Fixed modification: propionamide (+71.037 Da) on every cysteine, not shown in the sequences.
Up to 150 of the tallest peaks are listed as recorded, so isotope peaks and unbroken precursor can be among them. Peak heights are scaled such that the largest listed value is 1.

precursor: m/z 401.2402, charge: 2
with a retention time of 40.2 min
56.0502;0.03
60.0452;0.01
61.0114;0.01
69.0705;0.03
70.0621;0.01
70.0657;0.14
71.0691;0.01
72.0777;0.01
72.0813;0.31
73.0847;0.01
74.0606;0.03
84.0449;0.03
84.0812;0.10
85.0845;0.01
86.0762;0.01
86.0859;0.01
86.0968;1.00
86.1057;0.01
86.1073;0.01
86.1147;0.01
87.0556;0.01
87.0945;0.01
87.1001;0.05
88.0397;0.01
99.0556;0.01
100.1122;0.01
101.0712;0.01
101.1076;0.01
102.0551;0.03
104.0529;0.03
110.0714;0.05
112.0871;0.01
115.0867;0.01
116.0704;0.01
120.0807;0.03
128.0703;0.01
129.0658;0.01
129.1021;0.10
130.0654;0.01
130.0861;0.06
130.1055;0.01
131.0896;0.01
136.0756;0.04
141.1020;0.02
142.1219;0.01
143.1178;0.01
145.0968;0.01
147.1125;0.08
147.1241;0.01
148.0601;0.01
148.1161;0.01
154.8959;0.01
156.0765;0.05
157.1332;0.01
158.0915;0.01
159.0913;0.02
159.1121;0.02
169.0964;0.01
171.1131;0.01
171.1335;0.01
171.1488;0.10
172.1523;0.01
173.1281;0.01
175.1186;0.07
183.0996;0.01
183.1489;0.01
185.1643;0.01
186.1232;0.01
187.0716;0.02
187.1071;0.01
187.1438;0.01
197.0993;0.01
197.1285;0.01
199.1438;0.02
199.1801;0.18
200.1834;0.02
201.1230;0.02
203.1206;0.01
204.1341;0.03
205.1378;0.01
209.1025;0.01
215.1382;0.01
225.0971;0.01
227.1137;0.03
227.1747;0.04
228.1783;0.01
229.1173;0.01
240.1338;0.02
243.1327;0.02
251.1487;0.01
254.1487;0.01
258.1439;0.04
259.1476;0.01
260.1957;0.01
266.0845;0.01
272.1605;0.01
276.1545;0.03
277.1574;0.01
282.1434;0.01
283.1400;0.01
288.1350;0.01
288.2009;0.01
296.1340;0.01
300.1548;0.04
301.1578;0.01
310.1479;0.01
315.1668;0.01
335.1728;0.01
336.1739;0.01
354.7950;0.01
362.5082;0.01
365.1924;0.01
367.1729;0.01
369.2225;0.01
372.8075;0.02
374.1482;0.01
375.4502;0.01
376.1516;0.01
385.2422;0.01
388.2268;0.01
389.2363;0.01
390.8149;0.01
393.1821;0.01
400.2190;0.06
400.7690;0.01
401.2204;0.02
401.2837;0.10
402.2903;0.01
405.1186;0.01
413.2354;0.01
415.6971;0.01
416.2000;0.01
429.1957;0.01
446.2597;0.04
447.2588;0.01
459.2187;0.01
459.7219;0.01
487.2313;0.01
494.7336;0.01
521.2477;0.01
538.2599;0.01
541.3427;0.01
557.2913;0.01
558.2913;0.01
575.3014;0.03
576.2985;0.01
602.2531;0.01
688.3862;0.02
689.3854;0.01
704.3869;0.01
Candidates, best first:
1. ILEGLEK - 99%
Modifications: none
Elemental formula: C36H64N8O12
Precursor mass error: +1.8 ppm
Share of listed intensity explained: 53%
Bond coverage: 6 of 6
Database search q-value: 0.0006
Precursor neutral mass: 800.466 Da
Stretches of unproven order: none
Explained peaks:
147.1125: y1 +K
276.1545: y2 +E
389.2363: y3 +L
446.2597: y4 +G
575.3014: y5 +E
688.3862: y6 +L
227.1747: b2 +IL
413.2354: b4 +EG
129.1021: y1-H2O
130.0861: y1-NH3
258.1439: y2-H2O
557.2913: y5-H2O
199.1801: a2
385.2422: a4
143.1178: internal GL-CO
171.1131: internal GL
187.0716: internal EG
215.1382: internal LE-CO
243.1327: internal LE
282.1434: internal LEG-H2O
300.1548: internal LEG
429.1957: internal EGLE
84.0449: imm E-H2O
84.0812: imm K-NH3
86.0968: imm L/I
101.1076: imm K
102.0551: imm E
85.0845: imm K-NH3 isotope
130.1055: y1-H2O isotope
131.0896: y1-NH3 isotope
148.1161: y1 isotope
200.1834: a2 isotope
228.1783: b2 isotope
259.1476: y2-H2O isotope
277.1574: y2 isotope
301.1578: internal LEG isotope
447.2588: y4 isotope
558.2913: y5-H2O isotope
689.3854: y6 isotope

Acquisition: The sample originates from Homo sapiens. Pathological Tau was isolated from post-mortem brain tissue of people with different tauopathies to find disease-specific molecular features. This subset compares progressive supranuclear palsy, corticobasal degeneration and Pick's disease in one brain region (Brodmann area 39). Sample conditions: material: brain tissue, Brodmann area 39; extract: sarkosyl-insoluble fraction; clinical group: corticobasal degeneration. Digestion was done with trypsin. The spectra come from Q Exactive HF, and fragmentation was by HCD.